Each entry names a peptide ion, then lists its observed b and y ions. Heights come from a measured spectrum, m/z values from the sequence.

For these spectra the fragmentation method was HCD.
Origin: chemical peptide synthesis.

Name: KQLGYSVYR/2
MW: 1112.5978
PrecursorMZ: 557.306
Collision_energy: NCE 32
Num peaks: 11
175.119 10 y1
257.161 8 b2
338.182 5 y2
370.245 7 b3
437.251 3 y3
524.283 14 y4
687.346 9 y5
744.367 62 y6
776.430 1 b7
857.452 100 y7
985.510 51 y8

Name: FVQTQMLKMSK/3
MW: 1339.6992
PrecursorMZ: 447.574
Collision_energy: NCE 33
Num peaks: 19
147.113 62 y1
234.145 98 y2
247.144 52 b2
303.686 4 y5²⁺
365.185 100 y3
369.206 7 y6²⁺
433.235 7 y7²⁺
476.250 9 b4
483.759 39 y8²⁺
493.280 84 y4
547.788 20 y9²⁺
597.323 16 y10²⁺
604.309 4 b5
606.364 64 y5
737.405 71 y6
848.433 27 b7
865.463 29 y7
966.511 43 y8
1094.570 4 y9

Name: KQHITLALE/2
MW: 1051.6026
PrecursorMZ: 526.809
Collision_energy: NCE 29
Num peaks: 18
148.060 54 y1
257.161 3 b2
261.145 59 y2
304.679 3 b5²⁺
332.182 8 y3
361.221 15 b6²⁺
394.220 7 b3
396.740 100 b7²⁺
445.266 3 y4
453.282 65 b8²⁺
507.304 14 b4
546.313 4 y5
608.352 8 b5
659.397 2 y6
721.436 17 b6
792.473 81 b7
796.456 3 y7
905.557 23 b8

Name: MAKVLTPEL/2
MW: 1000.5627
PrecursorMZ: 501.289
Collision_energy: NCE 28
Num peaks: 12
132.102 84 y1
203.085 9 b2
261.145 9 y2
331.180 6 b3
358.197 100 y3
371.220 27 b7²⁺
430.248 27 b4
435.741 13 b8²⁺
459.245 51 y4
543.332 39 b5
644.380 97 b6
799.492 22 y7

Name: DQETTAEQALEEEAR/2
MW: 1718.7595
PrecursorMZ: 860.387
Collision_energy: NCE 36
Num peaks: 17
175.119 30 y1
244.093 100 b2
246.156 46 y2
373.135 34 b3
375.199 21 y3
474.183 4 b4
504.241 35 y4
633.284 30 y5
646.268 2 b6
746.368 39 y6
817.405 55 y7
945.464 52 y8
1074.506 71 y9
1145.543 63 y10
1246.591 59 y11
1347.639 45 y12
1476.681 22 y13

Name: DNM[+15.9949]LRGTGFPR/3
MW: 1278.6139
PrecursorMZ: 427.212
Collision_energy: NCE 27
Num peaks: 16
136.589 5 y2²⁺
175.119 17 y1
210.124 2 y3²⁺
230.077 18 b2
272.172 44 y2
323.652 2 b5²⁺
377.113 9 b3
395.720 54 y7²⁺
419.240 9 y3
452.262 91 y8²⁺
476.262 48 y4
525.779 100 y9²⁺
577.309 5 y5
582.801 21 y10²⁺
634.331 24 y6
861.388 2 b8

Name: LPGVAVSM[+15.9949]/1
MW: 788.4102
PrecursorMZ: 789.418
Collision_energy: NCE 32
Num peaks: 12
166.053 23 y1
211.144 19 b2
253.085 100 y2
268.166 42 b3
352.154 17 y3
367.234 49 b4
423.191 21 y4
438.271 96 b5
522.259 4 y5
537.340 62 b6
624.372 15 b7
676.333 42 y7

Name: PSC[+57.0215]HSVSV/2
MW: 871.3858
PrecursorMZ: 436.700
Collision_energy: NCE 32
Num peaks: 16
118.086 34 y1
185.092 7 b2
205.118 100 y2
241.594 34 b4²⁺
285.110 92 b5²⁺
304.187 2 y3
334.645 16 b6²⁺
345.123 13 b3
378.161 31 b7²⁺
482.182 33 b4
528.278 8 y5
569.214 65 b5
668.282 16 b6
688.308 3 y6
755.314 9 b7
775.340 12 y7